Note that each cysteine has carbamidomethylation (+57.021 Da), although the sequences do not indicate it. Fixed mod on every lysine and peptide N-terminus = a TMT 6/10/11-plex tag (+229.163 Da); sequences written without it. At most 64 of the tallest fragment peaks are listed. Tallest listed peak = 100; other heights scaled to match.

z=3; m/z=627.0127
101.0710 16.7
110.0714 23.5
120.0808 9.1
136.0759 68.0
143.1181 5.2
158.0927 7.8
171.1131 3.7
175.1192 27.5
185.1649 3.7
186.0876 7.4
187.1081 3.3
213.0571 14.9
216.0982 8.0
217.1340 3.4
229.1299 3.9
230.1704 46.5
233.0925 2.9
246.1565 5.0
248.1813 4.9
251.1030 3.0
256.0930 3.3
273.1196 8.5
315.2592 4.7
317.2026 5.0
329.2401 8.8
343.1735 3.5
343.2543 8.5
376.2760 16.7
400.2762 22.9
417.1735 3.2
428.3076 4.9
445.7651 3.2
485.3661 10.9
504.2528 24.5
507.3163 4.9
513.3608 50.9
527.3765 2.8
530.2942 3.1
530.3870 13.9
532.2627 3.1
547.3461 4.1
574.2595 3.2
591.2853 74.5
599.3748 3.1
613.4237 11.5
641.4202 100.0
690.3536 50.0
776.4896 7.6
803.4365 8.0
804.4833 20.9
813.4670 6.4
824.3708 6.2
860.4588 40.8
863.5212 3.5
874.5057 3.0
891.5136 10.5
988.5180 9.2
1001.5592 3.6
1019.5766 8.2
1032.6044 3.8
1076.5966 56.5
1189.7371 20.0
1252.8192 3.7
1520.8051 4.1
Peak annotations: 641.42 b(4), 591.29 y(6), 136.08 Y immonium, 1076.60 b(8), 513.36 b(3), 690.35 y(7), 230.17 whole tag, 860.46 y(9), 175.12 y(1), 504.25 y(5), 400.28 b(2), 804.48 b(5), 101.07 Q immonium, 613.42 a(4), 485.37 a(3), 891.51 b(6), 988.52 y(10), 273.12 int. SQG, 343.25 b(1), 1019.58 b(7), 216.10 int. SQ, 803.44 y(8), 158.09 y(1)-17, 776.49 a(5), 186.09 int. QG, 143.12 int. GL-28, 246.16 y(2), 315.26 a(1), 229.13 y(2)-17, 171.11 int. GL, 1001.56 b(7)-18, 343.17 y(3)-17, 863.52 a(6), 187.11 int. VS, 574.26 y(6)-17, 251.10 int. YS, 233.09 int. YS-18
Possible peptides:
1. LGLQYSQGLVSGSNAR, probability 0.99
Precursor mass error: +0.0 ppm | Intensity explained: 80% | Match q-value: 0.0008 | Protein: Translation initiation factor eIF2B subunit delta (EIF2B4, Q9UI10) | Location: 210-225 | Taxon: Homo sapiens | Precursor neutral mass: 1878.016 Da | Residues the ladder does not order: G12-N14

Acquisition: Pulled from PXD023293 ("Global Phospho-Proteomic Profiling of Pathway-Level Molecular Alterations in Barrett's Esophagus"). The material is from Homo sapiens. The sample: material: esophageal biopsy; multiplexed: Barrett's esophagus, paired adjacent normal and non-Barrett's control biopsies. Digestion was done with trypsin. The data come from Q Exactive HF-X. Charge deconvolution was applied to those fragments whose charge was readable.